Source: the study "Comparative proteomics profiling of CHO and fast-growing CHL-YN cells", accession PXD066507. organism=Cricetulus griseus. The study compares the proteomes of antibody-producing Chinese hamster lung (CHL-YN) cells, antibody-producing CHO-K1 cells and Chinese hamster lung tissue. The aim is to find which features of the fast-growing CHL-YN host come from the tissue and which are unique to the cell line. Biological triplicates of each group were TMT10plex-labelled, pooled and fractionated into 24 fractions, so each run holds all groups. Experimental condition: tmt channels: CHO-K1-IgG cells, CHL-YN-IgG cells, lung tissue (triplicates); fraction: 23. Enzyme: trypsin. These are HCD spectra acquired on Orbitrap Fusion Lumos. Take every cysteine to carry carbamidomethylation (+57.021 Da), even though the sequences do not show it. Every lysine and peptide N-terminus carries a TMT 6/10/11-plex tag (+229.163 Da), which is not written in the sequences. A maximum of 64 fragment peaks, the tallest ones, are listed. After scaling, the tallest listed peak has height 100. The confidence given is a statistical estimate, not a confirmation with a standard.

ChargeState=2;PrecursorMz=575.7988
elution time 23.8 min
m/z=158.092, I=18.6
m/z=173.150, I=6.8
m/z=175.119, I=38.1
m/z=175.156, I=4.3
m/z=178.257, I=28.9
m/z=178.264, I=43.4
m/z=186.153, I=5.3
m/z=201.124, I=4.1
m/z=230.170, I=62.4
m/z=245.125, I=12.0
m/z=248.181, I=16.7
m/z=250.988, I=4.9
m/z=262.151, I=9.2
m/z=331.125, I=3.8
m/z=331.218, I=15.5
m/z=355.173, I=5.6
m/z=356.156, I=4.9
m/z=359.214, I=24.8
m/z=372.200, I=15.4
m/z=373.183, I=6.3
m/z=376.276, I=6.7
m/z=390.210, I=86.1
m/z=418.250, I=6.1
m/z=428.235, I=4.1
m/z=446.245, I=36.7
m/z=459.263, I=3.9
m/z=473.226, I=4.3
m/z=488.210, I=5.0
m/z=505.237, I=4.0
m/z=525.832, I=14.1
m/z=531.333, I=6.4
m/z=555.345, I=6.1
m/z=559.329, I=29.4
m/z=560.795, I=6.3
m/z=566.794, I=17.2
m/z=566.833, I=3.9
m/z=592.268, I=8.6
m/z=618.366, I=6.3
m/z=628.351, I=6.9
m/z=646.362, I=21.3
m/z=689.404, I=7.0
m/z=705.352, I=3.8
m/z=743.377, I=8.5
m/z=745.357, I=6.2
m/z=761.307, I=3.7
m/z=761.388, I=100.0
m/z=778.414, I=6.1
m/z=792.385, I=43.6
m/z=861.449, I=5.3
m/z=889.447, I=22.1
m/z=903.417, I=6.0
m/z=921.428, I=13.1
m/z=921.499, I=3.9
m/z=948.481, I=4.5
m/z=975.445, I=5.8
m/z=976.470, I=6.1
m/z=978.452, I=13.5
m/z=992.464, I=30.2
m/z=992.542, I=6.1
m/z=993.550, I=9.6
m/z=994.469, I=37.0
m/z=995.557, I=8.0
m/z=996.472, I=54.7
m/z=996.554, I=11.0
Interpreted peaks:
175.119 y1 +R
262.151 y2 +S
390.210 y3 +Q
505.237 y4 +D
592.268 y5 +S
705.352 y6 +L
792.385 y7 +S
359.214 b1 +E
446.245 b2 +S
559.329 b3 +L
646.362 b4 +S
761.388 b5 +D
889.447 b6 +Q
158.092 y1-NH3
245.125 y2-NH3
372.200 y3-H2O
373.183 y3-NH3
488.210 y4-NH3
428.235 b2-H2O
628.351 b4-H2O
743.377 b5-H2O
331.218 a1
418.250 a2
531.333 a3
618.366 a4
861.449 a6
566.794 p-H2O²⁺
201.124 SL internal
331.125 SDQ internal
230.170 cleaved tag
Best candidate: ESLSDQSR (99%)
Modified residues: only the fixed ones
Elemental formula: C43[13C]4H80N13[15N]O19
Monoisotopic mass: 1149.5829 Da
Backbone bonds with an ion: 7 of 7
Precursor neutral mass: 1149.583 Da
Residues the ladder does not order: none